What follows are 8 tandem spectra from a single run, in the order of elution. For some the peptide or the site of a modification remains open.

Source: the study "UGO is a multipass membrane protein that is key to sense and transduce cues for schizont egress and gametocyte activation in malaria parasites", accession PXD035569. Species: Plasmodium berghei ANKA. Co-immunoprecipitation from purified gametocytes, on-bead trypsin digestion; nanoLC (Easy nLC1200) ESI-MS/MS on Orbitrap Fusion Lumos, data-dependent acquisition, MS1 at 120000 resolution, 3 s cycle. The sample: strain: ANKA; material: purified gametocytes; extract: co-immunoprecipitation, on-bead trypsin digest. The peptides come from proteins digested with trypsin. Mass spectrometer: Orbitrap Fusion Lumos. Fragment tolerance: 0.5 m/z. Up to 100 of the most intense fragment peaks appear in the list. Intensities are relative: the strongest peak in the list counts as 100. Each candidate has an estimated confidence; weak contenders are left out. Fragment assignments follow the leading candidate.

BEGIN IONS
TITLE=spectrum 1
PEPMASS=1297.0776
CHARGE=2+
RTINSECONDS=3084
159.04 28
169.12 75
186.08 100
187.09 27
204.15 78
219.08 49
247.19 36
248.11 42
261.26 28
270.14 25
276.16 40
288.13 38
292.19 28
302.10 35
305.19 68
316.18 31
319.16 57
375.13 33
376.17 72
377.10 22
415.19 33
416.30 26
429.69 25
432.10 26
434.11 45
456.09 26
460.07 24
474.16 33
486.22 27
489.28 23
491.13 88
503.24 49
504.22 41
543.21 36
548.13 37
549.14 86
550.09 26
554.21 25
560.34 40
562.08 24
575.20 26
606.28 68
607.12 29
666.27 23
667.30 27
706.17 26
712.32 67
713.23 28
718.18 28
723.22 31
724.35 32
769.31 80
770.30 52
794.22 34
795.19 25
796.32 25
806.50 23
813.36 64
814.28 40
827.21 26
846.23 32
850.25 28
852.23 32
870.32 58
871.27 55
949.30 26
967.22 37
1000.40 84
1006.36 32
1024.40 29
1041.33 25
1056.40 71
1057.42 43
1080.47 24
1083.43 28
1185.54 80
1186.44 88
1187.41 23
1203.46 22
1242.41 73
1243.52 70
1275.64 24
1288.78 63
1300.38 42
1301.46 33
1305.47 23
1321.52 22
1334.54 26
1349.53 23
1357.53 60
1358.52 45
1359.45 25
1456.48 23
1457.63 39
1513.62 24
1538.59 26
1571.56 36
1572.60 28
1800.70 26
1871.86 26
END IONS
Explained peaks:
- y1 +K[+57.0215], 204.15
- y2 +T, 305.19
- y3 +A, 376.17
- y4 +D, 491.13
- y5 +D, 606.28
- y6 +Y, 769.31
- y7 +T, 870.32
- y8 +W, 1056.40
- y9 +E, 1185.54
- y10 +G, 1242.41
- y11 +D, 1357.53
- y12 +V, 1456.48
- y13 +G, 1513.62
- b2 +VF, 247.19
- b3 +K, 375.13
- b4 +Q, 503.24
- b5 +Y, 666.27
- b9, 1080.47
- y1-H2O, 186.08
- b4-NH3, 486.22
- b8-NH3, 949.30
- b12-NH3, 1334.54
- a2, 219.08
- Imm-W, 159.04
- y3+i, 377.10
- y5+i, 607.12
- y6+i, 770.30
- y8+i, 1057.42
- y10+i, 1243.52
- y11+i, 1358.52
Candidate: VFKQYANDNGVDGEWTYDDATK[+57.0215]
Certainty: low
Other candidates: VFKQYANDNGVDGEWTYD[+57.0215]DATK, very low; VFKQYANDNGVDGEWTYDD[+57.0215]ATK, very low
Measured neutral mass: 2592.141 Da

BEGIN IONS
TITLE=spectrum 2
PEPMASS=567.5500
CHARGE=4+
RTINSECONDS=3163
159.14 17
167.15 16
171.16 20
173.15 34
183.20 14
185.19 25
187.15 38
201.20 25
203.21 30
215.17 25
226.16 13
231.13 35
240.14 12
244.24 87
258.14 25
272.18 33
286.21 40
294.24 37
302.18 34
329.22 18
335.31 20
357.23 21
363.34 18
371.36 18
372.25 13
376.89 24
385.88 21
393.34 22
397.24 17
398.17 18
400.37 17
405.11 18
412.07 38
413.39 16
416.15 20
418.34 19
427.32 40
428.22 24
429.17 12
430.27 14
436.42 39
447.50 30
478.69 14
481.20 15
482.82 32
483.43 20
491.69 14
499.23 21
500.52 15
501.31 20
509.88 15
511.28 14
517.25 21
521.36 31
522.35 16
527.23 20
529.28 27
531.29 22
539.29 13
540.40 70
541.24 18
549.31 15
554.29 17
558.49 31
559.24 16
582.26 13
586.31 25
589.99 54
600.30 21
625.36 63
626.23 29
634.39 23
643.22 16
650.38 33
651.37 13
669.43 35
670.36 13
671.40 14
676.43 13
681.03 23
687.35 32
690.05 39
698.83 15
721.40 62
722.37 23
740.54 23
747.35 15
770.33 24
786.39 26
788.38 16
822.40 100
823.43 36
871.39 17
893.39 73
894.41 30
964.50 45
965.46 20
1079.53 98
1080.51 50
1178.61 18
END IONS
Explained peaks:
- y2 +FK, 294.24
- y3 +V, 393.34
- y4 +K, 521.36
- y5 +E, 650.38
- y6 +A, 721.40
- y7 +T, 822.40
- y8 +A, 893.39
- y9 +A, 964.50
- y10 +D, 1079.53
- y10^2, 540.40
- y11 +V, 1178.61
- y11^2, 589.99
- y12^2 +A, 625.36
- y13^2 +E, 690.05
- y14^2 +T, 740.54
- b2 +TL, 215.17
- b5 +K[+57.0215]GE, 586.31
- b6 +T, 687.35
- b7 +T, 788.38
- b9^2 +TE, 509.88
- b7-H2O, 770.33
- b8-H2O, 871.39
- a2, 187.15
- y5+i, 651.37
- y6+i, 722.37
- y7+i, 823.43
- y8+i, 894.41
- y9+i, 965.46
- y10+i, 1080.51
Candidate: TLK[+57.0215]GETTTEAVDAATAEKVFK
Certainty: very low
Other candidates: TLKGE[+57.0215]TTTEAVDAATAEKVFK, very low; [+57.0215]-TLKGETTTEAVDAATAEKVFK, very low
Measured neutral mass: 2266.171 Da

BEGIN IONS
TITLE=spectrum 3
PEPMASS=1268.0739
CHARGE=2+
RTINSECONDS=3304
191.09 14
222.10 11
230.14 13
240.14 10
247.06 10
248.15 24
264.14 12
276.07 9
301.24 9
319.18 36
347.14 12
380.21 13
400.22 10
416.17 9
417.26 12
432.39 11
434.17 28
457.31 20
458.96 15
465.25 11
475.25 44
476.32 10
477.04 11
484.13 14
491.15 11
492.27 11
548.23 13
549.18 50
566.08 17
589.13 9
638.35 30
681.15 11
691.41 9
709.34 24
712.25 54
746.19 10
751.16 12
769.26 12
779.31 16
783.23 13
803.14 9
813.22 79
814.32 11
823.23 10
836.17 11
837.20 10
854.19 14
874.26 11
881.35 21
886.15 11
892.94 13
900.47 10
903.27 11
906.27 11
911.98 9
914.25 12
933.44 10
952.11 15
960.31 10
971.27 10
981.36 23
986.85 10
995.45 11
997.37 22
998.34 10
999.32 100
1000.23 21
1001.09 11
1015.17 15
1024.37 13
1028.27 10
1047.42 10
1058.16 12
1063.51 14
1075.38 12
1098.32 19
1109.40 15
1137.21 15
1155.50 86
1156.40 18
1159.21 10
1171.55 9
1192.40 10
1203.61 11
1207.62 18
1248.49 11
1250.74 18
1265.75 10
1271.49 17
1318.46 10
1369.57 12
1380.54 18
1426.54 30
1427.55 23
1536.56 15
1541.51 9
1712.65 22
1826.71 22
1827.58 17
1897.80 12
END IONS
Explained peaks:
- y2 +TK, 248.15
- y4 +DA, 434.17
- y5 +D, 549.18
- y6 +Y, 712.25
- y7 +T, 813.22
- y8 +W, 999.32
- y9 +V, 1098.32
- y10 +G, 1155.50
- y12 +VD, 1369.57
- y13 +G, 1426.54
- y15 +D[+57.0215]N, 1712.65
- y16 +N, 1826.71
- y17 +A, 1897.80
- y20^2 +KQY, 1159.21
- b3 +AFK, 347.14
- b4 +Q, 475.25
- b5 +Y, 638.35
- b6 +A, 709.34
- b7 +N, 823.23
- b8 +D[+57.0215], 995.45
- b9 +N, 1109.40
- b12 +GVD, 1380.54
- b14 +GV, 1536.56
- y4-H2O, 416.17
- y8-H2O, 981.36
- b11-NH3, 1248.49
- a2, 191.09
- y3 or a3, 319.18
- b4+i, 476.32
- y7+i, 814.32
- y8+i, 1000.23
- y10+i, 1156.40
- y13+i, 1427.55
- y16+i, 1827.58
Candidate: AFKQYAND[+57.0215]NGVDGVWTYDDATK
Certainty: fairly high
PTMs: carbamidomethylation on D8; Intensity explained: 54%; Species: Streptococcus sp.; Measured neutral mass: 2534.133 Da

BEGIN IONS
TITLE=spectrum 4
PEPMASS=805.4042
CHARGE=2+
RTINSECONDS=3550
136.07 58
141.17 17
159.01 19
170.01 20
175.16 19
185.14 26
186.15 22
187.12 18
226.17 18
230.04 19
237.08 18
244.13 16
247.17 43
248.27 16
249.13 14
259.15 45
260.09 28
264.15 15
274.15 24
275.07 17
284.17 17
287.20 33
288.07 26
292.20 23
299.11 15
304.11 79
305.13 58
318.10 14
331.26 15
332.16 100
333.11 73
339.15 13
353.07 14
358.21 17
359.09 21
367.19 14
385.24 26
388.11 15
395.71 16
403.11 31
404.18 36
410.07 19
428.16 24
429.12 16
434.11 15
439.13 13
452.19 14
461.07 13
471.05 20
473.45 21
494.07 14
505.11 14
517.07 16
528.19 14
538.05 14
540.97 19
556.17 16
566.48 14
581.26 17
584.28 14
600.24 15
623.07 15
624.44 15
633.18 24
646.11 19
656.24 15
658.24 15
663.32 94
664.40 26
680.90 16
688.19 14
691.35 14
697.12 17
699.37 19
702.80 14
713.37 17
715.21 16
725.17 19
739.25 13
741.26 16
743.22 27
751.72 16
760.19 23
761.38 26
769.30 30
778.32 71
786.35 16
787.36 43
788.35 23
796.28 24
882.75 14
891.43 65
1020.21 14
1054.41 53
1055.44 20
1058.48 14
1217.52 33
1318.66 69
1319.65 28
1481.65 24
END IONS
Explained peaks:
- y1 +R, 175.16
- y5, 663.32
- y6 +N[+0.9840], 778.32
- y7 +L, 891.43
- y8 +Y, 1054.41
- y9 +Y, 1217.52
- y10 +T, 1318.66
- y11 +Y, 1481.65
- y11^2, 741.26
- b2 +KY, 292.20
- b4 +TY, 556.17
- b2-H2O, 274.15
- a2, 264.15
- a4, 528.19
- a5, 691.35
- precursor-H2O^2, 796.28
- Imm-Y, 136.07
- y5+i, 664.40
- y8+i, 1055.44
- y10+i, 1319.65
Candidate: KYTYYLN[+0.9840]NFNLR
Certainty: medium
Other candidates: KYTYYLNNFN[+0.9840]LR, very low; KYTYYLNN[+0.9840]FNLR, very low
Species: Plasmodium berghei; Measured neutral mass: 1608.794 Da

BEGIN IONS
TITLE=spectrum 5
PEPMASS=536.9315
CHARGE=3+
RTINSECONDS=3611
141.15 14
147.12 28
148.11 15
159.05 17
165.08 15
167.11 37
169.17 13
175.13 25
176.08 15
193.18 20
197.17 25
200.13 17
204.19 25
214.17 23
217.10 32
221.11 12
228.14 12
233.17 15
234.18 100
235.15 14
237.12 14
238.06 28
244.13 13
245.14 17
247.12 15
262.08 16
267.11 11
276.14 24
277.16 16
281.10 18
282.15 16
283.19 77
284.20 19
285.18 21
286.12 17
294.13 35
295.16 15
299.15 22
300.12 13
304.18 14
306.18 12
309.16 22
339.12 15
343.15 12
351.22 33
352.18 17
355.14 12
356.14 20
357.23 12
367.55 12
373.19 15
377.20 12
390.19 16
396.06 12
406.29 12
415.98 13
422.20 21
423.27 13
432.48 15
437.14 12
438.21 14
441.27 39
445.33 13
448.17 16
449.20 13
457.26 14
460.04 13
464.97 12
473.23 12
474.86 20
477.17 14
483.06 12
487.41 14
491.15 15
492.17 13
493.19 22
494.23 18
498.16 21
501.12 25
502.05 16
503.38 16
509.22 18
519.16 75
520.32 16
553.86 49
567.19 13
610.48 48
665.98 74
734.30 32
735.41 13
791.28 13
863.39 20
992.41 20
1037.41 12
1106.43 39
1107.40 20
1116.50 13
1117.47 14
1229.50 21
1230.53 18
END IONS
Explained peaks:
- y1 +K, 147.12
- y2 +F, 294.13
- y3 +F, 441.27
- y5 +H[+57.0215]V, 734.30
- y6 +E, 863.39
- y6^2, 432.48
- y7 +E, 992.41
- y8 +N, 1106.43
- y8^2, 553.86
- y9^2 +I, 610.48
- b2 +NF, 262.08
- b3 +Q, 390.19
- b7^2, 438.21
- y2-H2O, 276.14
- a2, 234.18
- y5+i, 735.41
- y8+i, 1107.40
Candidate: NFQINEEH[+57.0215]VFFK
Certainty: medium
Measured neutral mass: 1607.773 Da

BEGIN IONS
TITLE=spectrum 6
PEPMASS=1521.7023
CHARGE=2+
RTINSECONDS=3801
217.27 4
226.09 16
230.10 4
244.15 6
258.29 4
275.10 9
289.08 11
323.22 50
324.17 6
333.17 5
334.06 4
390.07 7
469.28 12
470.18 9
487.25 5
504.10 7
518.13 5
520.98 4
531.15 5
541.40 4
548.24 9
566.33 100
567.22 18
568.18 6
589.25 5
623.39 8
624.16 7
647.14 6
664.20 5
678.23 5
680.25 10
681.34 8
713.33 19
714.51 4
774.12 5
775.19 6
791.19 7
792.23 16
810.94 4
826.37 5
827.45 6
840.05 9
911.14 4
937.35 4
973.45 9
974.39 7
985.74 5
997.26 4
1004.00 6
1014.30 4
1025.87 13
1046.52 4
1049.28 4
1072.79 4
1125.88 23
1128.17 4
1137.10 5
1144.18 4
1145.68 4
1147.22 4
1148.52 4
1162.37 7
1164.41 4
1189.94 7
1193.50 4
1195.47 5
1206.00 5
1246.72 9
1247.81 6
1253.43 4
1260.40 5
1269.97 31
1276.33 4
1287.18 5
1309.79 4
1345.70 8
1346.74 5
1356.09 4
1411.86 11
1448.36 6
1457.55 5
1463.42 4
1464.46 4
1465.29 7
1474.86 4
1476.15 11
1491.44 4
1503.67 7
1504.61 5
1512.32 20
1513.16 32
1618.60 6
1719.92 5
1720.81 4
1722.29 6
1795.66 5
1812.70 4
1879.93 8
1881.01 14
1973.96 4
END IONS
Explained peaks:
- y2 +PK, 244.15
- y4 +PK, 469.28
- y5 +P, 566.33
- y6 +F, 713.33
- y7 +I, 826.37
- y8 +F, 973.45
- y11 +SSV, 1246.72
- y12 +V, 1345.70
- y13 +E, 1474.86
- y16 +TGS, 1719.92
- y17 +C[+57.0215], 1879.93
- y20^2 +PC[+57.0215]I, 1125.88
- y22^2 +C[+57.0215]K, 1269.97
- b2 +NC[+57.0215], 275.10
- b5 +GGD, 504.10
- b6 +C[+57.0215], 664.20
- b7 +K, 792.23
- b9 +PC[+57.0215], 1049.28
- b10 +I, 1162.37
- b16, 1795.66
- y2-H2O, 226.09
- y5-H2O, 548.24
- b6-NH3, 647.14
- b7-NH3, 775.19
- b13-NH3, 1463.42
- b19-H2O^2, 1025.87
- precursor-H2O^2, 1512.32
- precursor-NH3^2, 1513.16
- y5+i, 567.22
- y6+i, 714.51
- y8+i, 974.39
- y11+i, 1247.81
- y12+i, 1346.74
- y16+i, 1720.81
Candidate: NC[+57.0215]GGDC[+57.0215]KPC[+57.0215]IC[+57.0215]TGSEVSSVFIFPPKPK selected as M+1
Certainty: high
PTMs: carbamidomethylation on C2, carbamidomethylation on C6, carbamidomethylation on C9 and carbamidomethylation on C11; Intensity explained: 52%; Measured neutral mass: 3041.390 Da (M+1 peak)

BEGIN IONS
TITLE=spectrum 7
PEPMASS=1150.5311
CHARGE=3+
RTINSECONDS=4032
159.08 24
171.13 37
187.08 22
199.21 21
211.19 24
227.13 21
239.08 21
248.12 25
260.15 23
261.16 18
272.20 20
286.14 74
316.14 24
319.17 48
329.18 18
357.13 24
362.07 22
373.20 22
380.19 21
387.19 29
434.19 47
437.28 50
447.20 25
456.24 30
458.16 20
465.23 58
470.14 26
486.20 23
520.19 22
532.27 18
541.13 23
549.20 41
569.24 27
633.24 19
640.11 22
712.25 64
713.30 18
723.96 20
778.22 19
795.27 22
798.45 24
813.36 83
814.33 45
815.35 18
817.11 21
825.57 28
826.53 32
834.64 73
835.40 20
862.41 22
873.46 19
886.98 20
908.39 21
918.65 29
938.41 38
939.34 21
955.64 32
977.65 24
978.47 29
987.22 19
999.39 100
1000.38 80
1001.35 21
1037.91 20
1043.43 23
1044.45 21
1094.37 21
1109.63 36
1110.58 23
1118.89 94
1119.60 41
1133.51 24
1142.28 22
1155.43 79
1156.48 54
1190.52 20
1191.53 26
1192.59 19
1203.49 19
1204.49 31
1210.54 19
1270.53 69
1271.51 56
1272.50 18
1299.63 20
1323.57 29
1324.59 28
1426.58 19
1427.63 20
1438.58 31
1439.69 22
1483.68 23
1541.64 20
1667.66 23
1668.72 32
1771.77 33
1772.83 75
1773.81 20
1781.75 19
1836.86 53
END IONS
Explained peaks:
- y2 +TK, 248.12
- y3 +A, 319.17
- y4 +D, 434.19
- y5 +D, 549.20
- y6 +Y, 712.25
- y7 +T, 813.36
- y8 +W, 999.39
- y10 +GV, 1155.43
- y11 +D, 1270.53
- y13 +GV, 1426.58
- y21^2, 1204.49
- b2 +AV, 171.13
- b3 +D, 286.14
- b4 +A, 357.13
- b5 +E, 486.20
- b10, 1043.43
- b11 +F, 1190.52
- b13^2 +KQ, 723.96
- b17^2, 955.64
- b6-H2O, 569.24
- a4, 329.18
- a5, 458.16
- Imm-W, 159.08
- y6+i, 713.30
- y7+i, 814.33
- y8+i, 1000.38
- y10+i, 1156.48
- y11+i, 1271.51
- y13+i, 1427.63
Candidate: AVDAETAE[+57.0215]KAFKQYANDNGVDGVWTYDDATK
Certainty: low
Other candidates: AVDAETAEK[+57.0215]AFKQYANDNGVDGVWTYDDATK, very low
Measured neutral mass: 3448.571 Da

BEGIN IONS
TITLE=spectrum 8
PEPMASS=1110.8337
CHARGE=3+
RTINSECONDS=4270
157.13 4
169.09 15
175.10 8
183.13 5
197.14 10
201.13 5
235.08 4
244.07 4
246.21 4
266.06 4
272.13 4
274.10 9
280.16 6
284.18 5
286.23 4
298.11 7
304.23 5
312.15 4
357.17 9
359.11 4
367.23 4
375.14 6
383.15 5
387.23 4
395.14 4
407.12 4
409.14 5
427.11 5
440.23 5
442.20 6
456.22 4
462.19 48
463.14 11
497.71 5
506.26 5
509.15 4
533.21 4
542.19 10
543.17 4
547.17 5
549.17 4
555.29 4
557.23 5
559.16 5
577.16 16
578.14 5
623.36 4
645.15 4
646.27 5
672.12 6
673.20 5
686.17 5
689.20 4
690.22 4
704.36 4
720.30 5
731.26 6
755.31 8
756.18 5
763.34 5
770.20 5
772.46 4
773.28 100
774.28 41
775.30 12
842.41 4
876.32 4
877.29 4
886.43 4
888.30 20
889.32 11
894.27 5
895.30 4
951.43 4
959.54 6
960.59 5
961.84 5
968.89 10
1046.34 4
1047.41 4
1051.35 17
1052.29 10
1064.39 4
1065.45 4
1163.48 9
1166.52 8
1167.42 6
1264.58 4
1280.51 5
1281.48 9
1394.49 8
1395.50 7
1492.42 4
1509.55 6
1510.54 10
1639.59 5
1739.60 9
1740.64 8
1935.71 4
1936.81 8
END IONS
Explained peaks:
- y1 +R, 175.10
- y4 +GTE, 462.19
- y5 +D, 577.16
- y7 +PV, 773.28
- y8 +D, 888.30
- y9 +Y, 1051.35
- y10 +D, 1166.52
- y11 +N, 1280.51
- y12 +N, 1394.49
- y13 +D, 1509.55
- y15 +TE, 1739.60
- y17 +PV, 1935.71
- y17^2, 968.89
- b2 +LC[+57.0215], 274.10
- b3 +T, 375.14
- b7, 731.26
- b8 +Y, 894.27
- b10 +VA, 1064.39
- b12 +IS, 1264.58
- y5-H2O, 559.16
- b3-H2O, 357.17
- b8-H2O, 876.32
- y7-H2O or y13^2, 755.31
- y4+i, 463.14
- y5+i, 578.14
- y7+i, 774.28
- y8+i, 889.32
- y9+i, 1052.29
- y10+i, 1167.42
- y12+i, 1395.50
- y15+i, 1740.64
Candidate: LC[+57.0215]TIGDAYVAISEPVTEDNNDYDPVDGTER selected as M+2
Certainty: fairly high
PTMs: carbamidomethylation on C2; Intensity explained: 54%; Species: Plasmodium berghei; Measured neutral mass: 3329.479 Da (M+2 peak)